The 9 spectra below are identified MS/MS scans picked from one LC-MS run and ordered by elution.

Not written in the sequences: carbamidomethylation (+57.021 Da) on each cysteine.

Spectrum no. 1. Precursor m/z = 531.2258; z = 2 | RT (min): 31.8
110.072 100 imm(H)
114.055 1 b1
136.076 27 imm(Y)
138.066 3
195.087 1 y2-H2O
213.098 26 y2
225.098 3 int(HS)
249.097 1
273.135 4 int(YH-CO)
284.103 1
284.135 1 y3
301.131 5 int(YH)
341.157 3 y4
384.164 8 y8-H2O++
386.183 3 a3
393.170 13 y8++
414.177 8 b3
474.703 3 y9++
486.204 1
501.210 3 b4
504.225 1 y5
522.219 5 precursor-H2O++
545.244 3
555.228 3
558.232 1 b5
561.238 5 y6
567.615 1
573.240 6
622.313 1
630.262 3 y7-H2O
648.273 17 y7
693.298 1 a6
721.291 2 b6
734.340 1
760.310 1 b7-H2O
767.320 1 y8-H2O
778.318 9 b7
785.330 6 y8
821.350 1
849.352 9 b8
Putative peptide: [+42.0106]-AYHSGYGAHG [99%]
Share of listed intensity explained: 92%
Observed mass: 1060.437 Da
Stretches of unproven order: H9-G10

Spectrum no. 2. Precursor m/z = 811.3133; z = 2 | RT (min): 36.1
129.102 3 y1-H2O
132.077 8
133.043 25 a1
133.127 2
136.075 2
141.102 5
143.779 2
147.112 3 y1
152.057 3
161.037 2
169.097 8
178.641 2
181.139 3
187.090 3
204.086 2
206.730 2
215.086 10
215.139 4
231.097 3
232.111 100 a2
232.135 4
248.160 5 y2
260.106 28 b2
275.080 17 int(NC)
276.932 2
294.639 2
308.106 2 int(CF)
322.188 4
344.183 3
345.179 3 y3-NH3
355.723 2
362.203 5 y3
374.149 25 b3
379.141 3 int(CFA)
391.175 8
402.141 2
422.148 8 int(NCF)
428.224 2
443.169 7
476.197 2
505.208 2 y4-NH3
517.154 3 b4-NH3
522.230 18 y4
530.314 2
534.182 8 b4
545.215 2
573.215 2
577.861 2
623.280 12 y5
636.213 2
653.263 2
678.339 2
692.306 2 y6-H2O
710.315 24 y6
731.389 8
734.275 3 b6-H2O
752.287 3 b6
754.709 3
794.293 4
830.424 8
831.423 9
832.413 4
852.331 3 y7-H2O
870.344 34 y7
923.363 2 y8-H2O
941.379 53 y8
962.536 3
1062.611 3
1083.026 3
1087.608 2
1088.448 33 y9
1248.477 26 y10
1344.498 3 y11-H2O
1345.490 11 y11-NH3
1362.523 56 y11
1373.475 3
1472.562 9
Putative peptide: CVNCFACSTCNTK [99%]
Share of listed intensity explained: 75%
Observed mass: 1620.612 Da
Stretches of unproven order: C1-V2

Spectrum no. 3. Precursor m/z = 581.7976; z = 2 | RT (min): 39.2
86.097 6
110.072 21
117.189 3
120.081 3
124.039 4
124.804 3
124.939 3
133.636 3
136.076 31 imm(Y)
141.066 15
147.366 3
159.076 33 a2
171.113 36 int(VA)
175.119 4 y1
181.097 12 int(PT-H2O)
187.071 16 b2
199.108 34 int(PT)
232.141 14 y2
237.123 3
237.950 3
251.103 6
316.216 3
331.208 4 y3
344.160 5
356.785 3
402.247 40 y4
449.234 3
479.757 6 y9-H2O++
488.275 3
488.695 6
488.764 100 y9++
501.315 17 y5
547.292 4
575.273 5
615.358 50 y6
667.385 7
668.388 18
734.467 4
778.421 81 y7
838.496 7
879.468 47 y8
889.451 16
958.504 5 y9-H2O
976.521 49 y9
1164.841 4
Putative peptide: GEPTYNVAVGR [99%]
Share of listed intensity explained: 78%
Observed mass: 1161.581 Da
Stretches of unproven order: G1-E2

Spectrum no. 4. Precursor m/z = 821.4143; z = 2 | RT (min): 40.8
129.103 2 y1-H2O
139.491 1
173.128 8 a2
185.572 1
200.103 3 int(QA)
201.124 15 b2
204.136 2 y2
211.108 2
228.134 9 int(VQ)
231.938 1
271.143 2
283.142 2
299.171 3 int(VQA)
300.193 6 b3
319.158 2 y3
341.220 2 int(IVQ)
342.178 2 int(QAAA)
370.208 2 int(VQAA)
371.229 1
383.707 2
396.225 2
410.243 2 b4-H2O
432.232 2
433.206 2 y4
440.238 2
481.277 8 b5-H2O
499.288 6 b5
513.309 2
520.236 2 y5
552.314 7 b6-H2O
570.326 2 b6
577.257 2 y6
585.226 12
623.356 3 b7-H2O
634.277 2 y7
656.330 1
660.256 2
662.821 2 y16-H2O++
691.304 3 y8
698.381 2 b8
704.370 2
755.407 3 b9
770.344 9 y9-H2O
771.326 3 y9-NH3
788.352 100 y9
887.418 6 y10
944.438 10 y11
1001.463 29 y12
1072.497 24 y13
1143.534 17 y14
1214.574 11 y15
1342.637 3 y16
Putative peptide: SIVQAAAGGVPGGGSNN[+0.9840]GK [95%]
Share of listed intensity explained: 89%
Observed mass: 1640.814 Da
Stretches of unproven order: S1-I2, G18-K19

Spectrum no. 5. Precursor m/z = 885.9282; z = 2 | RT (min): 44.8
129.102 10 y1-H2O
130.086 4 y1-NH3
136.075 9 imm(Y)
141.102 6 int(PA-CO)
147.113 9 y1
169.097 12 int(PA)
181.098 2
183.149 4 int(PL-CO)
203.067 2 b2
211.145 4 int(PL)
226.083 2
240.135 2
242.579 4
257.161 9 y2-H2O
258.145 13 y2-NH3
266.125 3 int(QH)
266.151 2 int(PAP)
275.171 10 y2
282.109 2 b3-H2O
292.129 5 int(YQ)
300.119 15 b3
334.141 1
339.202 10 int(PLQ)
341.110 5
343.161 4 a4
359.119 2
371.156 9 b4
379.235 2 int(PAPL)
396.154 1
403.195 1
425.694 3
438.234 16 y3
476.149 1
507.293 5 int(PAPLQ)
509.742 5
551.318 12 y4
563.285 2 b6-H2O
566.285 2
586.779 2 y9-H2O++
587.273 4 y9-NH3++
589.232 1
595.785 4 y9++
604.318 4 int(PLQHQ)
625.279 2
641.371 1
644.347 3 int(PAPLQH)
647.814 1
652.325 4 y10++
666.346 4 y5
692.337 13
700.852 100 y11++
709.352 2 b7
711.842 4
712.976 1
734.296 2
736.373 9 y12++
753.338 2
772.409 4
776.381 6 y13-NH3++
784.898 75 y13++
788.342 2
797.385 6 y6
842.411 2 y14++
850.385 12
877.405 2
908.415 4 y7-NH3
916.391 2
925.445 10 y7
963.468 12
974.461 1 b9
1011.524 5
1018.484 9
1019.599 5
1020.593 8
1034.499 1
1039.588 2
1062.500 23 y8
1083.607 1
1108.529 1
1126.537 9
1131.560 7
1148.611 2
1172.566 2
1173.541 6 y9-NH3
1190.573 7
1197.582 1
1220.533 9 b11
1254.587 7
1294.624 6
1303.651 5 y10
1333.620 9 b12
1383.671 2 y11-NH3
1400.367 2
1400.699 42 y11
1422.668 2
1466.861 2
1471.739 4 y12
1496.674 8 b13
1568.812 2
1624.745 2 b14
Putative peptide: SDPAPLQHQMDIYQK [99%]
Share of listed intensity explained: 75%
Observed mass: 1769.842 Da
Stretches of unproven order: none

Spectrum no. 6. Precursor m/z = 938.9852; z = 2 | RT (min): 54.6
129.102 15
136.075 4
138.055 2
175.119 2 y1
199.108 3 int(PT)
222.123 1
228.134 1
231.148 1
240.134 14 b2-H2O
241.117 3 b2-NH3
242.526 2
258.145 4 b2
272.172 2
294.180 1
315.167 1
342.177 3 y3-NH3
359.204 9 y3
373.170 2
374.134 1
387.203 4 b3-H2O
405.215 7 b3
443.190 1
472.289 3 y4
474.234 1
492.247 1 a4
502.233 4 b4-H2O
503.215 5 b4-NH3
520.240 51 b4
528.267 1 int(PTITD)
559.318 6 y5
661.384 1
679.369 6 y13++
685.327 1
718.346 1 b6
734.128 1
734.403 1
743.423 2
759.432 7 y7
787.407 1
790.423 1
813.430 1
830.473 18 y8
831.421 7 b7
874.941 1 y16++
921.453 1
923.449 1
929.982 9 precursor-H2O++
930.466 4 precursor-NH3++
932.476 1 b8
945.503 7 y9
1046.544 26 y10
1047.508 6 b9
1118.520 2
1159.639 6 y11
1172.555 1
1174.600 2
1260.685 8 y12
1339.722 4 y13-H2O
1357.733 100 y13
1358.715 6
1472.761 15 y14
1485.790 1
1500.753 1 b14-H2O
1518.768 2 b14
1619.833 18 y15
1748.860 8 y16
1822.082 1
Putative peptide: KEFDPTITDASLSLPSR [99%]
Share of listed intensity explained: 86%
Observed mass: 1875.956 Da
Stretches of unproven order: S11-L12, P15-S16

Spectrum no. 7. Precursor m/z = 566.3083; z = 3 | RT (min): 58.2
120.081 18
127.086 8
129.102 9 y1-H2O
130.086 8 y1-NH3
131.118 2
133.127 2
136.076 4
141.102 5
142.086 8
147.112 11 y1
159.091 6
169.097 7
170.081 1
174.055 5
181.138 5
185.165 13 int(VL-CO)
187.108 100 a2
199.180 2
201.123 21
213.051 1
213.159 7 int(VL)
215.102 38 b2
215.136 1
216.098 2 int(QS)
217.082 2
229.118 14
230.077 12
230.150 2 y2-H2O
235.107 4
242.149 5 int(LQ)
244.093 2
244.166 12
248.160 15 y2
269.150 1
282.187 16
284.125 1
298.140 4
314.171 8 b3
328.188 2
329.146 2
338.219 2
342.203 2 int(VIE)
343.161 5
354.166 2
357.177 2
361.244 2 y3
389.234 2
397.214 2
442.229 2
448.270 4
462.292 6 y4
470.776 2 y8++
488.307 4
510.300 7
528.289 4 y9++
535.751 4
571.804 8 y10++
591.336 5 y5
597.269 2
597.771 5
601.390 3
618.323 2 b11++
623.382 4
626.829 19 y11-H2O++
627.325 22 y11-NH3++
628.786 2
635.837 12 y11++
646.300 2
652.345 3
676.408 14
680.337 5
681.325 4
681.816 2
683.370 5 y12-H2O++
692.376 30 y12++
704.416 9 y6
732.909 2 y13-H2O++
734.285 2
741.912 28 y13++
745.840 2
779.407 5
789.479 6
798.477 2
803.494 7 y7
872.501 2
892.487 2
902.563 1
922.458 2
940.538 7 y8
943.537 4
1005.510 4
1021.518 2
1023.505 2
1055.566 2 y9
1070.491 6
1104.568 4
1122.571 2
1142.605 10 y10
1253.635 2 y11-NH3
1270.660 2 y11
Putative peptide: DVVLQSDHVIETLTK [99%]
Share of listed intensity explained: 58%
Observed mass: 1695.903 Da
Stretches of unproven order: D1-V2

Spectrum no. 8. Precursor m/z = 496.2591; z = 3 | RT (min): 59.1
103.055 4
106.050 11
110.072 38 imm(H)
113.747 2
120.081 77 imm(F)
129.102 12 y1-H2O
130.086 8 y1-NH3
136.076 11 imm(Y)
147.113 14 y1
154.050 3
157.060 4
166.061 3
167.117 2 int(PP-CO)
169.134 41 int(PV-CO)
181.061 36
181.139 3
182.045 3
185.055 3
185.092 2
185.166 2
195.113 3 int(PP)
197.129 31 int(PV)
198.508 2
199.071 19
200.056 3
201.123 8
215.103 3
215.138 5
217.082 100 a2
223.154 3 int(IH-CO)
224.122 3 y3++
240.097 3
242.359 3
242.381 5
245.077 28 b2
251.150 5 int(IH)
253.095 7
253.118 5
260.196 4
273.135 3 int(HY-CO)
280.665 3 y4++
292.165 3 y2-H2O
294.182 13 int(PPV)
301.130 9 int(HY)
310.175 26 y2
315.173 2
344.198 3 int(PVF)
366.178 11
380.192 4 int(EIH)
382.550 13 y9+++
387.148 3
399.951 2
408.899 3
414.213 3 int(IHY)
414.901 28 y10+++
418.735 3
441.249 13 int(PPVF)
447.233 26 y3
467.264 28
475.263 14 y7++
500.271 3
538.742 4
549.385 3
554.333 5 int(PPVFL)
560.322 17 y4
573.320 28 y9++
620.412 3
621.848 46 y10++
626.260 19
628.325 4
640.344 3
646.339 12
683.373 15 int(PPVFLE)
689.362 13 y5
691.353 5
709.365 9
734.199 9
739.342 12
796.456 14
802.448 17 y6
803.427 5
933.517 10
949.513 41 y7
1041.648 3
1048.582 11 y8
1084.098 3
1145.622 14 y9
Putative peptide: DEPPVFLEIHYK [99%]
Share of listed intensity explained: 70%
Observed mass: 1485.755 Da
Stretches of unproven order: D1-E2

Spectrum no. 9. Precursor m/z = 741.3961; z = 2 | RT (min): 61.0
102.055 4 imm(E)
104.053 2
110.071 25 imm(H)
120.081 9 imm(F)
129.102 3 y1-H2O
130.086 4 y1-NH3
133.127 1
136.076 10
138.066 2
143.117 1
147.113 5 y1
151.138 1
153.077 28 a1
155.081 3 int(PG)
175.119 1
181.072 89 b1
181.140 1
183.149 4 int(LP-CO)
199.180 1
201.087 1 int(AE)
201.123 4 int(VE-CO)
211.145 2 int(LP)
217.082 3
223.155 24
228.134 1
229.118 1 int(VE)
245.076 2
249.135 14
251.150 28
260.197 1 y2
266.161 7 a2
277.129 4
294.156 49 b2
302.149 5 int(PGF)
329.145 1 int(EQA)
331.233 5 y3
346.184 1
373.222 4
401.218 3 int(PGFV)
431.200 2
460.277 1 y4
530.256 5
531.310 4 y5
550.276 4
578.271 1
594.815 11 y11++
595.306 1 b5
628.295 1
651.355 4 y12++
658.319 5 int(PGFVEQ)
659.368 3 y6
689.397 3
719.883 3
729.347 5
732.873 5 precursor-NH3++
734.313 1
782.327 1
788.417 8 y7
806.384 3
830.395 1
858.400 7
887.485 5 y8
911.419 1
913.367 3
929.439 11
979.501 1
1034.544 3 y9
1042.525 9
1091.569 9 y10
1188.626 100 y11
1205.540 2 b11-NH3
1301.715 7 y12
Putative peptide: [+43.0058]-HLPGFVEQAEALK [99%]
Share of listed intensity explained: 72%
Observed mass: 1480.778 Da
Stretches of unproven order: none

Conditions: The sample was sourced from Homo sapiens. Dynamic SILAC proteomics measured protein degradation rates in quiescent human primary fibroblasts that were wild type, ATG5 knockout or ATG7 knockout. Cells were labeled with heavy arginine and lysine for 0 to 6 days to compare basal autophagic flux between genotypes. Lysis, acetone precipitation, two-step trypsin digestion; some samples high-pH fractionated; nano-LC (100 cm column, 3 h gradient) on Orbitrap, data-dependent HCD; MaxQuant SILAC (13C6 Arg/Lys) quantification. Conditions of this sample: strain: HCA2-hTert; material: primary fibroblasts; genotype: wild type; treatment: heavy SILAC labeling (13C6 Arg, 13C6 Lys); time: 4 days of labeling; medium: SILAC MEM with 15% dialyzed FBS; setting: confluent quiescent culture; fraction: 4. Frag. method: HCD.